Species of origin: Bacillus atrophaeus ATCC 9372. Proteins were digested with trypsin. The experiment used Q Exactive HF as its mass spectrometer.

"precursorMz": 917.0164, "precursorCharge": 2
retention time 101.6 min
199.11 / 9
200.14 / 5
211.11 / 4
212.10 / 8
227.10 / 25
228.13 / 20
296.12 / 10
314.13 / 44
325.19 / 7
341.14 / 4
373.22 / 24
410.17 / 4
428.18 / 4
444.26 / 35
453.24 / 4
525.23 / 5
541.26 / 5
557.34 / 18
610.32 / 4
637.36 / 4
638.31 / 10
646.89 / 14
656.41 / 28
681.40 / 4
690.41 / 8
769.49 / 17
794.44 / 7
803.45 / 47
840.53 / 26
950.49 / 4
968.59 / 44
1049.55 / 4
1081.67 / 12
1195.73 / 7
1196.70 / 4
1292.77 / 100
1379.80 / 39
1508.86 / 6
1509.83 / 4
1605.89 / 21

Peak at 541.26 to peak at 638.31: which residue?
The two peaks differ by 97.05; this matches proline (P), residue mass 97.05.

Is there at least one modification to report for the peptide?
No, none to report.

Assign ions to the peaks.
internal-PT 199.11
a2 200.14
b2-NH3 211.11
internal-NP 212.10
internal-PE 227.10
b2 228.13
internal-PES-H2O 296.12
internal-PES 314.13
b3 325.19
internal-NPE 341.14
y3 373.22
internal-NPES 428.18
y4 444.26
internal-PNIQ 453.24
internal-PESPN 525.23
b5 541.26
y5 557.34
a6 610.32
internal-PNIQAI 637.36
b6 638.31
y12²⁺ 646.89
y6 656.41
y13-H2O²⁺ 681.40
y13²⁺ 690.41
y7 769.49
y15-H2O²⁺ 794.44
y15²⁺ 803.45
y8 840.53
y9 968.59
y10 1081.67
y12 1292.77
y13 1379.80
y15 1605.89

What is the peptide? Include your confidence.
INPESPNIQAIVIAPTR
Confidence: very high

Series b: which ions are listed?
b2, b3, b5 and b6.

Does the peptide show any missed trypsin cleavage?
None present.

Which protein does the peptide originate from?
DEAD-box ATP-dependent RNA helicase CshA (cshA, A0ABM5M4I0), residues 65 to 81.

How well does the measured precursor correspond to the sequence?
Calculated m/z: 917.0151; error: +1.4 ppm.